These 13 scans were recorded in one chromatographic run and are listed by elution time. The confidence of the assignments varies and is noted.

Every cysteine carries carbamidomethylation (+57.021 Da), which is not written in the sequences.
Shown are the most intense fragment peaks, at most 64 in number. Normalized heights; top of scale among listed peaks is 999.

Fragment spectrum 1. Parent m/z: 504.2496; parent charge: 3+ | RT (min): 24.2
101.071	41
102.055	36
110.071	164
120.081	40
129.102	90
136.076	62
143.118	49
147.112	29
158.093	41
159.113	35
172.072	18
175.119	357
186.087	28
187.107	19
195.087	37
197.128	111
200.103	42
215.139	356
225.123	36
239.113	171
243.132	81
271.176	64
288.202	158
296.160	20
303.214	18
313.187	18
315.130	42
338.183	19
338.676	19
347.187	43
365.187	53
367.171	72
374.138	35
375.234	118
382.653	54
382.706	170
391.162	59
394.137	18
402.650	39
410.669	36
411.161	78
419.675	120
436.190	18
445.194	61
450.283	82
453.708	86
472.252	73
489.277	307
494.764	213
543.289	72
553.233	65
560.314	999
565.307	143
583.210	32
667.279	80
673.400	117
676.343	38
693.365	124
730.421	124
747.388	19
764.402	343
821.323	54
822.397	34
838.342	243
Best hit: THQGENNGLANSIR (secure, 99%)
Fragment matches: 101.071: immonium Q | 102.055: immonium E | 110.071: immonium H | 158.093: y1-NH3 | 172.072: internal NG | 175.119: y1 | 186.087: internal QG | 239.113: b2 | 271.176: y2-NH3 | 288.202: y2 | 315.130: internal QGE | 367.171: b3 | 375.234: y3 | 382.653: b7-NH3(2+) | 391.162: b7(2+) | 410.669: b8-H2O(2+) | 411.161: b8-NH3(2+) | 419.675: b8(2+) | 472.252: y4-NH3 | 489.277: y4 | 543.289: y5-NH3 | 553.233: b5 | 560.314: y5 | 667.279: b6 | 673.400: y6 | 730.421: y7 | 821.323: b8-NH3 | 838.342: b8

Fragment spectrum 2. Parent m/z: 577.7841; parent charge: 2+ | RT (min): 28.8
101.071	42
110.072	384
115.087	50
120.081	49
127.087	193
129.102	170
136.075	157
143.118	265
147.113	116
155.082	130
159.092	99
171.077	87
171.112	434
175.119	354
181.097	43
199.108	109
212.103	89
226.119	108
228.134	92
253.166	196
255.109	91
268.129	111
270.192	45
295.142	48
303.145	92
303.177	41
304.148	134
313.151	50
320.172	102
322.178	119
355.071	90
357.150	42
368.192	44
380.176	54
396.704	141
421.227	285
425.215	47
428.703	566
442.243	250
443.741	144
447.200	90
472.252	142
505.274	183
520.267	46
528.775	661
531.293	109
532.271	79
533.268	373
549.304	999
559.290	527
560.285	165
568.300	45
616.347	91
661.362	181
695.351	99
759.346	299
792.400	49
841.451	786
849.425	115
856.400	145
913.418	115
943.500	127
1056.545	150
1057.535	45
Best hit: no peptide assigned

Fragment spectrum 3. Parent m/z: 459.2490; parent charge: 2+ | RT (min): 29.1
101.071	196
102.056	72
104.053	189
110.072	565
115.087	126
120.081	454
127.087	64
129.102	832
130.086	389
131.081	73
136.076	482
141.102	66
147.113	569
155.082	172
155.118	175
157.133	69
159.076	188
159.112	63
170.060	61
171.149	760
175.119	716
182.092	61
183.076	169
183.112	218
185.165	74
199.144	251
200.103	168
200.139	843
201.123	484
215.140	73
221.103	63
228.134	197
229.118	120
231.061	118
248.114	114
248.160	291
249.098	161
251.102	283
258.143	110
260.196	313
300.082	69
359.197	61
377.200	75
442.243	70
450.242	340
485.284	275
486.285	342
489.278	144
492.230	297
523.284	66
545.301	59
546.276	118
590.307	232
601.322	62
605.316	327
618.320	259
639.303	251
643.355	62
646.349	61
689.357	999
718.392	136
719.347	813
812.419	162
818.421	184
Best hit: VVEMQGVR (secure, 98%)
Fragment matches: 101.071: immonium Q | 102.056: immonium E | 104.053: immonium M | 171.149: a2 | 175.119: y1 | 199.144: b2 | 442.243: y4-NH3 | 450.242: parent-H2O(2+) | 590.307: y5 | 719.347: y6 | 818.421: y7

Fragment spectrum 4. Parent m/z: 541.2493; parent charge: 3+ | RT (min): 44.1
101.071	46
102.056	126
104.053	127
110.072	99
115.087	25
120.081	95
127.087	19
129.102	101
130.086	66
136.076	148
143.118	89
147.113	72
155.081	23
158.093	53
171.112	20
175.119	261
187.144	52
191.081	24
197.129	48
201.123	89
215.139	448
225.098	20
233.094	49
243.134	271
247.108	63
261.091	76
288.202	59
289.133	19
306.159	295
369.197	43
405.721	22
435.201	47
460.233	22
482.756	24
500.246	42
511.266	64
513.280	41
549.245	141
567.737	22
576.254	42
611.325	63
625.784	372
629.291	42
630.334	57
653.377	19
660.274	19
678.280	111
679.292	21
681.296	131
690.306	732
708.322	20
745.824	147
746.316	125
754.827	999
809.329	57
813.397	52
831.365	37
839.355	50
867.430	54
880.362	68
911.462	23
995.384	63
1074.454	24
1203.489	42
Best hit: IEEVRDAMENEMR (secure, 99%)
Fragment matches: 102.056: immonium E | 104.053: immonium M | 158.093: y1-NH3 | 175.119: y1 | 215.139: a2 | 233.094: internal ME-CO | 243.134: b2 | 261.091: internal ME | 289.133: y2-NH3 | 306.159: y2 | 435.201: y3 | 500.246: internal EVRD | 549.245: y4 | 567.737: y9-NH3(2+) | 576.254: y9(2+) | 625.784: y10(2+) | 660.274: y5-H2O | 681.296: y11-H2O(2+) | 690.306: y11(2+) | 745.824: y12-H2O(2+) | 746.316: y12-NH3(2+) | 754.827: y12(2+) | 809.329: y6 | 880.362: y7 | 995.384: y8

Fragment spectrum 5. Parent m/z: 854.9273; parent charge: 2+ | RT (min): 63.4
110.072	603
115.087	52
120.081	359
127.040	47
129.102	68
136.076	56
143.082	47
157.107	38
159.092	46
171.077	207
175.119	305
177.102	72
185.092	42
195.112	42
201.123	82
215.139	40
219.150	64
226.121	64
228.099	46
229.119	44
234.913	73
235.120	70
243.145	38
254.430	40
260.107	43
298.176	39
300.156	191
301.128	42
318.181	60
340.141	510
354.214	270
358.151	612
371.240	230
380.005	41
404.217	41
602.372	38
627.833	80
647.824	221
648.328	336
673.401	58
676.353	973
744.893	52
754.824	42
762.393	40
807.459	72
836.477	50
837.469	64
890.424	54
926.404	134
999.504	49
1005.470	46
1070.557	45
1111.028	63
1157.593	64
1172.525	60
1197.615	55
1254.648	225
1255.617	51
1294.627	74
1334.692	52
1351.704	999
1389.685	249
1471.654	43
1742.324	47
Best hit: GYHPPSAYYAVSQLR (secure, 99%)
Fragment matches: 110.072: immonium H | 136.076: immonium Y | 157.107: y1-H2O | 175.119: y1 | 185.092: internal PS | 195.112: internal PP | 235.120: internal HP | 301.128: internal YH | 340.141: b3-H2O | 358.151: b3 | 602.372: y5 | 627.833: y11(2+) | 673.401: y6 | 676.353: y12(2+) | 744.893: y13(2+) | 836.477: y7 | 1070.557: y9 | 1157.593: y10 | 1254.648: y11 | 1334.692: y12-NH3 | 1351.704: y12

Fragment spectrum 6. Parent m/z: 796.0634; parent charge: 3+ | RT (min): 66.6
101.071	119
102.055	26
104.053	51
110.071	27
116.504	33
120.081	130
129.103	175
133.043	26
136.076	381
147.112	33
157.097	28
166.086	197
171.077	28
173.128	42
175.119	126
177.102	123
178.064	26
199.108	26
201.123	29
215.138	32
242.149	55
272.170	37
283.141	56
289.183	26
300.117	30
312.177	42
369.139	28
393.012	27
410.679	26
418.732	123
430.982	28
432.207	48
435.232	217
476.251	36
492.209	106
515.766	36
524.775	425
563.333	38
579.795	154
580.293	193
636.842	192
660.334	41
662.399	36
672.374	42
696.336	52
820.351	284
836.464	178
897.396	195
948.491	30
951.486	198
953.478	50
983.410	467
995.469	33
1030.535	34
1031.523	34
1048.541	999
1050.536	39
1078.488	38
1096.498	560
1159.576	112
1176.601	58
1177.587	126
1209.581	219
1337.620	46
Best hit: no peptide assigned

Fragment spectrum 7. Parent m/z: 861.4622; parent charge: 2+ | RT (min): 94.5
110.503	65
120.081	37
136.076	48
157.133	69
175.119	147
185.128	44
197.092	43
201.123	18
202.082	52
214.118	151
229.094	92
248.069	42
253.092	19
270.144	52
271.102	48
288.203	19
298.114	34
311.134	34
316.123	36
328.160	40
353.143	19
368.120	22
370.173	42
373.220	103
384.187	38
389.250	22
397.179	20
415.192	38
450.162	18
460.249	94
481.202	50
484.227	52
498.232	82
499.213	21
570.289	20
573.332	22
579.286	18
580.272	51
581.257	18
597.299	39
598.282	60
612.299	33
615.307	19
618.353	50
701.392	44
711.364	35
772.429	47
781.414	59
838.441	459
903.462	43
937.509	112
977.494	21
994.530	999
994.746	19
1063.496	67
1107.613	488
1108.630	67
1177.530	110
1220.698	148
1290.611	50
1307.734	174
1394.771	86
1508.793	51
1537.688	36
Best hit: VNNSSLIGVGYTQTLR (probable, 90%)
Fragment matches: 136.076: immonium Y | 175.119: y1 | 197.092: b2-NH3 | 201.123: internal SL | 202.082: internal NS | 214.118: b2 | 229.094: internal NN | 288.203: y2 | 298.114: internal NNS-H2O | 311.134: b3-NH3 | 316.123: internal NNS | 328.160: b3 | 389.250: y3 | 397.179: b4-H2O | 415.192: b4 | 460.249: y8-H2O(2+) | 597.299: b6-H2O | 598.282: b6-NH3 | 615.307: b6 | 618.353: y5 | 711.364: b7-NH3 | 781.414: y6 | 838.441: y7 | 937.509: y8 | 994.530: y9 | 1107.613: y10 | 1220.698: y11 | 1307.734: y12 | 1394.771: y13 | 1508.793: y14

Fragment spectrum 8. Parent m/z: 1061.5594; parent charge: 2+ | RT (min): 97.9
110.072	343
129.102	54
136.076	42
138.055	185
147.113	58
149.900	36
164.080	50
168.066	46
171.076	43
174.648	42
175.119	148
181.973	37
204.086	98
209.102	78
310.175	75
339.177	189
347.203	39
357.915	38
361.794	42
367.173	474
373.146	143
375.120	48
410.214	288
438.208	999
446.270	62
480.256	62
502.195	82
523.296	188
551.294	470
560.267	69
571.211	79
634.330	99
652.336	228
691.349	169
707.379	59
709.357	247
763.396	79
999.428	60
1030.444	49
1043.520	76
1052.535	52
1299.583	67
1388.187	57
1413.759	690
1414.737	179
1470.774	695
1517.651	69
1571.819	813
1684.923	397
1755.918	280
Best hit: ASAHAITGPPTELITSEVTAR (probable, 90%)
Fragment matches: 110.072: immonium H | 175.119: y1 | 209.102: internal AH | 339.177: a4 | 347.203: y3 | 367.173: b4 | 410.214: a5 | 438.208: b5 | 446.270: y4 | 523.296: a6 | 551.294: b6 | 634.330: b7-H2O | 652.336: b7 | 691.349: b8-H2O | 707.379: y13(2+) | 709.357: b8 | 763.396: y7 | 1052.535: parent-H2O(2+) | 1413.759: y13 | 1470.774: y14 | 1571.819: y15 | 1684.923: y16 | 1755.918: y17

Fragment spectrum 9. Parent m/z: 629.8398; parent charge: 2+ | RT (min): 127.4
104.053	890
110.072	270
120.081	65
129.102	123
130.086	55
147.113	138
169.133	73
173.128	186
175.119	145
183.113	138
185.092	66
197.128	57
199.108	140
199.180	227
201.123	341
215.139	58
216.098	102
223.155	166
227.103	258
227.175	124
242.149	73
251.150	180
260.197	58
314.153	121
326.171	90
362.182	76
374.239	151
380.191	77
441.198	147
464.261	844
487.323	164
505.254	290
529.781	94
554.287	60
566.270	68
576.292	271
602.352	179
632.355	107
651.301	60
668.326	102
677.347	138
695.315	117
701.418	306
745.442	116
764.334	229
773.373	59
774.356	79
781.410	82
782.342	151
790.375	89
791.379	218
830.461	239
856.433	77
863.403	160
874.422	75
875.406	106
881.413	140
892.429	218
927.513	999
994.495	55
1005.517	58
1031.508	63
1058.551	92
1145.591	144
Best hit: ISMPEVDLNLK (probable, 95%)
Fragment matches: 104.053: immonium M | 129.102: y1-H2O | 130.086: y1-NH3 | 147.113: y1 | 173.128: a2 | 183.113: b2-H2O | 199.108: internal PE-CO | 201.123: b2 | 227.103: internal PE | 260.197: y2 | 314.153: b3-H2O | 326.171: internal PEV | 374.239: y3 | 441.198: internal PEVD | 464.261: y8(2+) | 487.323: y4 | 529.781: y9(2+) | 602.352: y5 | 668.326: internal PEVDLN | 701.418: y6 | 830.461: y7 | 927.513: y8 | 1058.551: y9 | 1145.591: y10
Probable co-eluting peptide: HIEWESVLTNTAGCLR/3 at m/z 629.31, with 175.119: y1 | 251.150: b2 | 380.191: b3 | 505.254: y4 | 566.270: b4 | 576.292: y5 | 695.315: b5 | 782.342: b6 | 791.379: y7 | 881.413: b7 | 892.429: y8 | 994.495: b8 | 1005.517: y9

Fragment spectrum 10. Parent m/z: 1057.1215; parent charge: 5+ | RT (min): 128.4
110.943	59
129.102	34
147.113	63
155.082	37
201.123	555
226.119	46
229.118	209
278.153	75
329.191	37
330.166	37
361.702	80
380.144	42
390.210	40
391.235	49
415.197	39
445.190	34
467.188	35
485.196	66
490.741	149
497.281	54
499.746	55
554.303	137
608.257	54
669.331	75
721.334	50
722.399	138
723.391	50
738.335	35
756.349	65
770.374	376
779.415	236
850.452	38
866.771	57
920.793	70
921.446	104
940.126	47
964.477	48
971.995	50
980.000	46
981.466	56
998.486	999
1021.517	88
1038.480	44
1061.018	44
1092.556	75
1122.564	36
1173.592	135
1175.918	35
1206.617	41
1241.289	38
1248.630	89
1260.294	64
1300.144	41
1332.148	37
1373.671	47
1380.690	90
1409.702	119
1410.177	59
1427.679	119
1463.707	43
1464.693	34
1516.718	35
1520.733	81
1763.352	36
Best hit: no confident match

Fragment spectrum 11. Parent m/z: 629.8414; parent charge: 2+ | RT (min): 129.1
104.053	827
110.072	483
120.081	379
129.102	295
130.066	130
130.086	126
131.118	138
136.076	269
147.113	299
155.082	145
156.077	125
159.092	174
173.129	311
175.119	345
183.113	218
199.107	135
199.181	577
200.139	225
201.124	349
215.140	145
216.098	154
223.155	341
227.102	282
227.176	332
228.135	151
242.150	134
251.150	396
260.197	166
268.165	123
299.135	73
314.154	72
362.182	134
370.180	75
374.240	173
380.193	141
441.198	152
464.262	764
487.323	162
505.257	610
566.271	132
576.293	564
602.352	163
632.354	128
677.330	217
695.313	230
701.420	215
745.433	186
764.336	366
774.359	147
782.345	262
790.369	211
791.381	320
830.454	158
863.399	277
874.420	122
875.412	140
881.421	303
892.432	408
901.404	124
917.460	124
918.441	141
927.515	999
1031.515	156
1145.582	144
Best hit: ISMPEVDLNLK (probable, 95%)
Fragment matches: 104.053: immonium M | 129.102: y1-H2O | 130.086: y1-NH3 | 147.113: y1 | 173.129: a2 | 183.113: b2-H2O | 201.124: b2 | 260.197: y2 | 314.154: b3-H2O | 374.240: y3 | 441.198: internal PEVD | 464.262: y8(2+) | 487.323: y4 | 602.352: y5 | 701.420: y6 | 927.515: y8 | 1145.582: y10

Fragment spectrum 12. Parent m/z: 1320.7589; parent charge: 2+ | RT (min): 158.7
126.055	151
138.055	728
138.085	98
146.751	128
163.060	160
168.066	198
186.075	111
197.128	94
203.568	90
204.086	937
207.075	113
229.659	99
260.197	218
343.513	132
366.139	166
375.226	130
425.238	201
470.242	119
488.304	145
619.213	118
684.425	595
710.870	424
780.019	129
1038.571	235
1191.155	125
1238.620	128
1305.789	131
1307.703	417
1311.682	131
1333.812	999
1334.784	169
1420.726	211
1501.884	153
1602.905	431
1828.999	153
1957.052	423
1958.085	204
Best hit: GVAGALRPLVQATVPATPEQPVLDLK (probable, 90%)
Fragment matches: 197.128: internal VP | 260.197: y2 | 375.226: y3 | 425.238: internal PVLD | 488.304: y4 | 684.425: y6 | 1038.571: y9 | 1191.155: b24(2+) | 1305.789: a14 | 1307.703: y12 | 1333.812: b14 | 1501.884: b16 | 1602.905: b17 | 1828.999: b19 | 1957.052: b20

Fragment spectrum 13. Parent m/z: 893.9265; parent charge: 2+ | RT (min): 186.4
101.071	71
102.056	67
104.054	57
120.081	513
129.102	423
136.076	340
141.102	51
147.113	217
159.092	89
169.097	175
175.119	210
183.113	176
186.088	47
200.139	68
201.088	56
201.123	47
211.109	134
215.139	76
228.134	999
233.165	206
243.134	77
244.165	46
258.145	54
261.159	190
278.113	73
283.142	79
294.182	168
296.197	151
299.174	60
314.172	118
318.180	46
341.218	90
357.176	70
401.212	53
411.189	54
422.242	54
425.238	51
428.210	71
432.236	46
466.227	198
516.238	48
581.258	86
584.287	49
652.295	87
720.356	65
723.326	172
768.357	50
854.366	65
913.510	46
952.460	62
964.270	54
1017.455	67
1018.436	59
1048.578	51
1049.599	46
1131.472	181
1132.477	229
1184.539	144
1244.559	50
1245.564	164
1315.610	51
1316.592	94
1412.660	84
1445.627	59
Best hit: none found

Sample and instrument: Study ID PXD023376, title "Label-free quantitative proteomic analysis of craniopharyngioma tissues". Organism of origin: Homo sapiens. The digest was prepared with trypsin. Instrument: Q Exactive Plus (fragmentation by HCD).